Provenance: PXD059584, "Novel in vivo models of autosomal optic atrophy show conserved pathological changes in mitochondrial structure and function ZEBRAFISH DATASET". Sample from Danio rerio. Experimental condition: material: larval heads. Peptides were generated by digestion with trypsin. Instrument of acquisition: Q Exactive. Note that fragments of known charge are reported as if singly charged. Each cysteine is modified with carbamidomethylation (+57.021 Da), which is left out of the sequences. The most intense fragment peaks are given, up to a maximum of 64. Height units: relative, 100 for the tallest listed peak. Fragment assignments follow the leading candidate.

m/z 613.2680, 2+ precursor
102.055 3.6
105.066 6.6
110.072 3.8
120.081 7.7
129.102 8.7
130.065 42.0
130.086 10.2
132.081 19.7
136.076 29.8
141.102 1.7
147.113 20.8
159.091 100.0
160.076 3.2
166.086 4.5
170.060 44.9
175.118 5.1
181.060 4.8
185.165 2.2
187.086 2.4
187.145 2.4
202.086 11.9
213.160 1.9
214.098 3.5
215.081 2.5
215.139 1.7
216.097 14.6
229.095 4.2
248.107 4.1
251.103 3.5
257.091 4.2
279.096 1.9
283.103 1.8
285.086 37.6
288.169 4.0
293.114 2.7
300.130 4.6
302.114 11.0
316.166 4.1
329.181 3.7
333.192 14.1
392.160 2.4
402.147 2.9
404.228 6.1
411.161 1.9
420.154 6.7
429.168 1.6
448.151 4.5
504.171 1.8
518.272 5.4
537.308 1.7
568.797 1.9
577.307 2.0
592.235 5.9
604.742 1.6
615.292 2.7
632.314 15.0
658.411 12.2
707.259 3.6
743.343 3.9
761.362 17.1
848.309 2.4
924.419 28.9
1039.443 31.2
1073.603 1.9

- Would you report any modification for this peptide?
  The answer is no.

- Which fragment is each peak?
  147.113 (y(1) +K), 333.192 (y(2) +W), 404.228 (y(3) +A), 518.272 (y(4) +N), 632.314 (y(5) +N), 761.362 (y(6) +E), 924.419 (y(7) +Y), 1039.443 (y(8) +D), 302.114 (b(2) +WD), 129.102 (y(1)-H2O), 130.086 (y(1)-NH3), 316.166 (y(2)-NH3), 615.292 (y(5)-NH3), 743.343 (y(6)-H2O), 229.095 (internal NN), 251.103 (internal DY-CO), 279.096 (internal DY), 293.114 (internal YE), 300.130 (internal NNA), 102.055 (E immonium), 136.076 (Y immonium), 159.091 (W immonium)

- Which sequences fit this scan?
  WDYENNAWK
Assignment confidence: secure

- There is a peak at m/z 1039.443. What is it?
  You are looking at y(8) at m/z 1039.443, which corresponds to the last 8 residues (DYENNAWK), charge 1+.

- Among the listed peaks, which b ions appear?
  b2.